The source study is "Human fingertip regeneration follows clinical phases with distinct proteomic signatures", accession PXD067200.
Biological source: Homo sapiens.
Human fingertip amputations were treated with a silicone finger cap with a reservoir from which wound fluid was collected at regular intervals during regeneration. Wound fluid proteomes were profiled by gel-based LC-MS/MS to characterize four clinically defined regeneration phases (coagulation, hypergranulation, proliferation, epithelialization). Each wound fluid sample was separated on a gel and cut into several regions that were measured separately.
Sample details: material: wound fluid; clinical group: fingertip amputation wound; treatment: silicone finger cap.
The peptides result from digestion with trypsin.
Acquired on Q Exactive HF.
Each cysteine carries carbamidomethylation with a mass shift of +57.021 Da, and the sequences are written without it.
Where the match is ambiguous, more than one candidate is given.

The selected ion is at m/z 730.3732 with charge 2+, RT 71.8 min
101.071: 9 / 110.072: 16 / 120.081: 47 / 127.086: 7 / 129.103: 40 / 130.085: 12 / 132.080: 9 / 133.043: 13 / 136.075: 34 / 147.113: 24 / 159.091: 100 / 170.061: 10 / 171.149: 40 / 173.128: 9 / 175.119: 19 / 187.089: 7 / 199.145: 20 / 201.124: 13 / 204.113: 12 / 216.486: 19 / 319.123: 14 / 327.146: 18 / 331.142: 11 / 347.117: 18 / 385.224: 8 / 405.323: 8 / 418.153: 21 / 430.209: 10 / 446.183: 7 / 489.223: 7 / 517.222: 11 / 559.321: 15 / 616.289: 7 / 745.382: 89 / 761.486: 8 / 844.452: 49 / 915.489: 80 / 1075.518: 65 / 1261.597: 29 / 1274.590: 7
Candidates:
- VVWCAVGEQE[+14.0157]LR | 85%
Modified residues: methylation on E10
Molecular formula: C64H102N18O19S
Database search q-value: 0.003
Order not fixed by the main ion series: G7-E8, Q9-L11
Matched peaks:
ion	m/z
Imm-W	159.091
y6	745.382
y8	915.489
y9	1075.518
y7	844.452
a2	171.149
y10	1261.597
int(WCA)	418.153
b2	199.145
y1	175.119
int(WC)	347.117
y4	559.321
int(WC-CO)	319.123
Imm-C(cam)	133.043
int(CAV)	331.142
int(VWCA)	517.222
Imm-Q	101.071
b3	385.224
b5	616.289
int(VWC)	446.183